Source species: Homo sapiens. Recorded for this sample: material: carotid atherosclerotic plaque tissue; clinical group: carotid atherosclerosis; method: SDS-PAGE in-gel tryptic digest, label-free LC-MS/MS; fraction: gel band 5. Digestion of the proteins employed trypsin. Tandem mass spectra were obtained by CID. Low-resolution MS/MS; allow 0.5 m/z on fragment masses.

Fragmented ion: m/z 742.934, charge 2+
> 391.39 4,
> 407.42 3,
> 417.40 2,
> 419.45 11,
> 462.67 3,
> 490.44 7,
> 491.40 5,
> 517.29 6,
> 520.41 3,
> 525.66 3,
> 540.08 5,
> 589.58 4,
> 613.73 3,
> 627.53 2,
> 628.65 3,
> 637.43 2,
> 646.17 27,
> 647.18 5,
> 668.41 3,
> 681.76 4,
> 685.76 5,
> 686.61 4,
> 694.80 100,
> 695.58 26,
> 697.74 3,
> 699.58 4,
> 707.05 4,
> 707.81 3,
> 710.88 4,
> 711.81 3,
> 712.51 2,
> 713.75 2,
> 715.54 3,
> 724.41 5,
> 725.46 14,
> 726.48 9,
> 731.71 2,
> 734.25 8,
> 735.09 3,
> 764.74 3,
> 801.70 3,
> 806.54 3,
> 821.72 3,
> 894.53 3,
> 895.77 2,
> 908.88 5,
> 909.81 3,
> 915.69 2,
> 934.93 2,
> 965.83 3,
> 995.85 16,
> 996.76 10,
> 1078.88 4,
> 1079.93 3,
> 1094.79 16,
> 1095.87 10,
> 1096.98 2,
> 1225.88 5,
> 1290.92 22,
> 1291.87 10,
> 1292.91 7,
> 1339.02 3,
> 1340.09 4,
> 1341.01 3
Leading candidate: PPPVVSSGPFLFIK
Reliability: very high, 99%
Matched intensity: 55%
Backbone bonds with an ion: 10 of 13
Species: Homo sapiens
Specificity: one end was not made by the enzyme
Order not fixed by the main ion series: P3-V4, P9-F10
Annotated peaks:
391.39 b4
407.42 y3
490.44 b5
520.41 y4
646.17 y12^2
694.80 y13^2
734.25 precursor-H2O^2
764.74 y6
821.72 y7
995.85 y9
996.76 y9 iso1
1078.88 b11
1094.79 y10
1095.87 y10 iso1
1225.88 b12
1290.92 y12
1291.87 y12 iso1
1339.02 b13